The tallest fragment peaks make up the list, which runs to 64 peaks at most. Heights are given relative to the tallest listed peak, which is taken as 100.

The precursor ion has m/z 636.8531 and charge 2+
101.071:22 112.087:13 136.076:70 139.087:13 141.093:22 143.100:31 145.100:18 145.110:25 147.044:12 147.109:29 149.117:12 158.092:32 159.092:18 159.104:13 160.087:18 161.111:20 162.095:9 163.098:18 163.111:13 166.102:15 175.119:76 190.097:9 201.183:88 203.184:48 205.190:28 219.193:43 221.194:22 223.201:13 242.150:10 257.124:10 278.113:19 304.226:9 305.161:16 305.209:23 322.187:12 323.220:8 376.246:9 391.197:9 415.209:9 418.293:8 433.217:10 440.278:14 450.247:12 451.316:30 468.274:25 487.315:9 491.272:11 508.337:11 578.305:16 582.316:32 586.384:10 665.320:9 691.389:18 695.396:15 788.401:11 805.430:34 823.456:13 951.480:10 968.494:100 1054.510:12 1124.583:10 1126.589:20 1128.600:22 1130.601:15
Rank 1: (itraq8)-YNLQQFR 99%
Mods: an iTRAQ 8-plex tag on the N-terminus | Calculated monoisotopic mass: 1271.6929 Da | Intensity explained: 32% | Backbone bonds with an ion: 6 of 6 | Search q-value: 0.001 | Protein: Uncharacterized protein (MAE_48310, B0JVR0) | Protein positions: 92-98 | Neutral mass: 1271.692 Da | Order not fixed by the main ion series: none
Explained peaks:
y(1) 175.119
Y immonium 136.076
y(6) 805.430
b(2) 582.316
y(1)-NH3 158.092
b(1) 468.274
Q immonium 101.071
y(5) 691.389
y(4) 578.305
y(2)-NH3 305.161
b(3) 695.396
a(1) 440.278
b(4) 823.456
R-NH3 immonium 112.087
y(2) 322.187
y(3) 450.247
y(6)-NH3 788.401
y(3)-NH3 433.217

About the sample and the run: The sample comes from Microcystis aeruginosa. Proteolysis: trypsin. Acquired on Q Exactive HF with HCD.